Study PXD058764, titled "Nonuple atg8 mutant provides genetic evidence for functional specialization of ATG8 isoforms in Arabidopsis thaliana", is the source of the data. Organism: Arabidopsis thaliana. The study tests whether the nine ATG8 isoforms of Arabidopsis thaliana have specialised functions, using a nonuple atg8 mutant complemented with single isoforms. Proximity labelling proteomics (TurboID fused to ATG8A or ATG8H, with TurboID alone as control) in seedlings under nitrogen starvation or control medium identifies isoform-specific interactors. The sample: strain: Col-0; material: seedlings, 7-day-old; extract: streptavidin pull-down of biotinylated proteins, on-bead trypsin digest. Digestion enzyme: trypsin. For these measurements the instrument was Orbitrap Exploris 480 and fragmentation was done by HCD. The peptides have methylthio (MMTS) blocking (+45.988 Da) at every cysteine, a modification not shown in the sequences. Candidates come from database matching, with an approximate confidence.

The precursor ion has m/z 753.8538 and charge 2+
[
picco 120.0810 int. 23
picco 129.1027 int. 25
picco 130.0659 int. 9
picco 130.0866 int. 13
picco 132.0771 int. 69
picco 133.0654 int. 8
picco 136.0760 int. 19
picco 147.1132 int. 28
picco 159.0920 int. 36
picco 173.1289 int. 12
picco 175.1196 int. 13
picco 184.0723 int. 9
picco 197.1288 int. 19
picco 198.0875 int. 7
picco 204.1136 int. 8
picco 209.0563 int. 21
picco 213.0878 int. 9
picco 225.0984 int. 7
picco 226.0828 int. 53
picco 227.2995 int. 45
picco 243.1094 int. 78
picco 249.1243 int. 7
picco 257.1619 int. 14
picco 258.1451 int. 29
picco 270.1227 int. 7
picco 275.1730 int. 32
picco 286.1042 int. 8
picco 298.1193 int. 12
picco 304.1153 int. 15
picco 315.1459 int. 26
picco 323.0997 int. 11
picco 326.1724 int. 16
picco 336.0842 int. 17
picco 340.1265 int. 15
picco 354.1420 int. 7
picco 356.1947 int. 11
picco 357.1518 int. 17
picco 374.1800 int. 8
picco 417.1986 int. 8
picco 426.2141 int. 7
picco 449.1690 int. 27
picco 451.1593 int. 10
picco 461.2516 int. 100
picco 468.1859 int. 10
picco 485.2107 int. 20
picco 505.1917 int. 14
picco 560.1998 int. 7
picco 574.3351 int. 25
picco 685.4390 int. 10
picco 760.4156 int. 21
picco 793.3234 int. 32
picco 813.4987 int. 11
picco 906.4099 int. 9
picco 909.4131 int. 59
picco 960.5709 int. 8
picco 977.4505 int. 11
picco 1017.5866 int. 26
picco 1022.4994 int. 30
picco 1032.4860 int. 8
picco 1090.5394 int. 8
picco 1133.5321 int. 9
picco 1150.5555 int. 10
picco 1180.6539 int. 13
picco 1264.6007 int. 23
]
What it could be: {"NQNQICWIWQK": "favoured", "NQNQICWLWQK": "outside chance"}
Mass alone cannot separate the I and L versions.
Ions assigned (first sequence):
129.1027,y1-H2O
130.0866,y1-NH3
147.1132,y1
159.0920,W immonium
225.0984,b2-H2O
226.0828,b2-NH3
243.1094,b2
257.1619,y2-H2O
258.1451,y2-NH3
275.1730,y2
315.1459,internal-WQ
336.0842,internal-CW
340.1265,b3-NH3
356.1947,internal-NQI
357.1518,b3
449.1690,internal-ICW
461.2516,y3
468.1859,b4-NH3
485.2107,b4
505.1917,internal-NQIC
574.3351,y4
760.4156,y5
909.4131,y6
1022.4994,y7
1133.5321,y8-NH3
1150.5555,y8
1264.6007,y9